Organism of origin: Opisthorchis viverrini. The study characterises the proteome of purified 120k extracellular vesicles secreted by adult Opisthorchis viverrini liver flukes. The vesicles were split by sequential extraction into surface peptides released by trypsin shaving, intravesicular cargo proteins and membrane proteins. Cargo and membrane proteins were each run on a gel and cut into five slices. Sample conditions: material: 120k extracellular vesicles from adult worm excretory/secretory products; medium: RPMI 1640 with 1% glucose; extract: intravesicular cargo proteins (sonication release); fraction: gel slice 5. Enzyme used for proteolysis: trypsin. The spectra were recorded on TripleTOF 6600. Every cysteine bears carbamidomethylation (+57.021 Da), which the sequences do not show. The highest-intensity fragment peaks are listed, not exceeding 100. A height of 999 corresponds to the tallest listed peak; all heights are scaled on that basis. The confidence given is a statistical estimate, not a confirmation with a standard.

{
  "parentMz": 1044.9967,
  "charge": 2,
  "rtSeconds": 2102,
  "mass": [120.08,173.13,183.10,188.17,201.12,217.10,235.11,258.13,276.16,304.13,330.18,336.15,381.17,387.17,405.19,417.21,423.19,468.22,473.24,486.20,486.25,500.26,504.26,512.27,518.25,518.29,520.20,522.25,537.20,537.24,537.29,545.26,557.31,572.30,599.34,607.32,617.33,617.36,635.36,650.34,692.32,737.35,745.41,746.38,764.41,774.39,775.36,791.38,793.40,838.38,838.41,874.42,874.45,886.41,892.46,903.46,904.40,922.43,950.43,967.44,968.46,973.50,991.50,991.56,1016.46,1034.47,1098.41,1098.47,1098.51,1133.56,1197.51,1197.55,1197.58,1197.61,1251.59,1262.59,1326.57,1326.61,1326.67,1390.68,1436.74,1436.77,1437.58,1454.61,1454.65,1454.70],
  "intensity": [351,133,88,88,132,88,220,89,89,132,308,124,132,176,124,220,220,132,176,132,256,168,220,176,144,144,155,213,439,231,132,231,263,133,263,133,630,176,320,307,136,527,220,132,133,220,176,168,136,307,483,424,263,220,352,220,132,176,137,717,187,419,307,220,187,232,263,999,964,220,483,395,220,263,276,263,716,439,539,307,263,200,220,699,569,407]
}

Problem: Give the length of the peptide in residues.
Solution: Peptide length = 18 residues.

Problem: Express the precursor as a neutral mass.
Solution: With 1.00728 as the proton mass, (m/z − 1.00728) × 2 = 2087.979 Da.

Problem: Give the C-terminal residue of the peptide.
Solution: Lysine, i.e. K.

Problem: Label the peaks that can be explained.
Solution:
1098.47 y9
967.44 y8
1326.57 y11
617.33 b6-H2O
1454.65 y12
737.35 y6
838.41 y7
874.42 b8-H2O
973.50 b9-H2O
1197.55 y10
892.46 b8
120.08 imm F
635.36 b6
330.18 b3-H2O
650.34 y5
991.50 b9
1251.59 b11
1262.59 y11-CH4SO
1034.47 y9-CH4SO
537.24 y4
235.11 FS internal
417.21 b4-H2O
423.19 y3
504.26 b5-H2O
745.41 b7-H2O
774.39 y7-CH4SO
1133.56 y10-CH4SO
1437.58 y12-NH3
522.25 b5
968.46 y8 13C
473.24 y4-CH4SO
775.36 y13-H2O++
520.20 y4-NH3
950.43 y8-NH3
173.13 a2
201.12 b2
746.38 b7-NH3
405.19 y3-H2O
276.16 y2
217.10 FS-H2O internal

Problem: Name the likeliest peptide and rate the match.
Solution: VTFSSLQEVMETSLNM(ox)EK (near certain)

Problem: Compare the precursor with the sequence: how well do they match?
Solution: Using the theoretical m/z of 1044.9950, one obtains an error of +1.6 ppm.

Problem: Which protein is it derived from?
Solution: Ferritin-like protein (X801_05009, A0A1S8WX80), residues 88 to 105.

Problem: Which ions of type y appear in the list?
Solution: y2, y3, y4, y5, y6, y7, y8, y9, y10, y11 and y12.

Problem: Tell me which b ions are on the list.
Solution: b2, b5, b6, b8, b9 and b11.